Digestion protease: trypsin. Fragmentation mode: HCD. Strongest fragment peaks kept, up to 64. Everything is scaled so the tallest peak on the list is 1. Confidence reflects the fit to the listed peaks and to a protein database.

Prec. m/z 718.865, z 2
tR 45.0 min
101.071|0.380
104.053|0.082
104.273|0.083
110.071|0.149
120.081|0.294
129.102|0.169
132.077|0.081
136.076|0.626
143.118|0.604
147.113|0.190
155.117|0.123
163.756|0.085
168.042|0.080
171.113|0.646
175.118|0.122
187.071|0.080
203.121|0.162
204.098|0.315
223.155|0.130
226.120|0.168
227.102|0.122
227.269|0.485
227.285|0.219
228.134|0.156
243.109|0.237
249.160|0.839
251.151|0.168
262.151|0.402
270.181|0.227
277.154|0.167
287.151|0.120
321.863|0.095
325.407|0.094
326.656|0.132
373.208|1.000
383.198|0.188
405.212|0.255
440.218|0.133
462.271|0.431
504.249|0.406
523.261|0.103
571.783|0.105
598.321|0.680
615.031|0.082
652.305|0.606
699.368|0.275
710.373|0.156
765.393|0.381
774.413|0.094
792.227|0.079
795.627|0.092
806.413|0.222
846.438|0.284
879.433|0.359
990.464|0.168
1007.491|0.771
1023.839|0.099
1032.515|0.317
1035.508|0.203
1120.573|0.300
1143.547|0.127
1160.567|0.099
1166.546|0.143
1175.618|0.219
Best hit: YIQWFTPQPEK, probability 99%
Mods: none | Explained intensity: 35% | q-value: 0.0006 | Residues whose order the peaks leave open: Y1-I2, P7-Q8, P9-E10
Fragment ions:
* 101.071 = imm(Q)
* 120.081 = imm(F)
* 129.102 = y1-H2O
* 136.076 = imm(Y)
* 147.113 = y1
* 249.160 = a2
* 277.154 = b2
* 373.208 = y3
* 405.212 = b3
* 571.783 = y9-H2O^2+
* 598.321 = y5
* 699.368 = y6
* 846.438 = y7
* 1032.515 = y8
* 1160.567 = y9